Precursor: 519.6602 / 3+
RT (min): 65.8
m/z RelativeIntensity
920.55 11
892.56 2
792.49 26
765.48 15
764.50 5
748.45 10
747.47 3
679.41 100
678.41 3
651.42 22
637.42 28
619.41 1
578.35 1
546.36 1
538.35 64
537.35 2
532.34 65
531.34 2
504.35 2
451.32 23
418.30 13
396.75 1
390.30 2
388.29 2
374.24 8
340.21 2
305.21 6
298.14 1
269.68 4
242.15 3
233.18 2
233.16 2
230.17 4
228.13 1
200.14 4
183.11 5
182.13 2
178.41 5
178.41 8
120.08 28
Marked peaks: y1 +K(tmtpro) = 451.32 | y2 +S = 538.35 | y2(2+) = 269.68 | y3 +V = 637.42 | y4 +Q = 765.48 | b1 +(tmtpro)-L = 418.30 | b2 +N = 532.34 | b3 +F = 679.41 | b4 +I = 792.49 | b5 +Q = 920.55 | y3-18 = 619.41 | y4-18 = 747.47 | y4-17 = 748.45 | y4-18(2+) = 374.24 | a1 = 390.30 | a2 = 504.35 | a3 = 651.42 | a4 = 764.50 | a5 = 892.56 | internal QV-28 = 200.14 | internal QV = 228.13 | internal IQ = 242.15 | F immonium = 120.08 | whole tag = 305.21
Best hit: (tmtpro)-LNFIQVSK(tmtpro) - 0.99
Mods: a TMTpro tag on the N-terminus and a TMTpro tag on K8
Precursor mass error: +0.3 ppm
Explained intensity: 91%
Protein match: Integrator complex subunit 9 (INTS9, Q9NV88)
Residues: 452-459
Organism: Homo sapiens
Precursor neutral mass: 1555.959 Da
Order not fixed by the main ion series: none

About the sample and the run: The material is from Homo sapiens. Experimental condition: strain: HCT116; material: cell lysate; extract: soluble fraction after 48-58 °C heat gradient; multiplexed treatments: water control, O-acetyl-ADP-ribose, ADP-ribose, nicotinamide, NAD, AMP (1 mM each). Protease used: trypsin. The mass spectrometer used was Orbitrap Fusion Lumos, with HCD as the fragmentation method.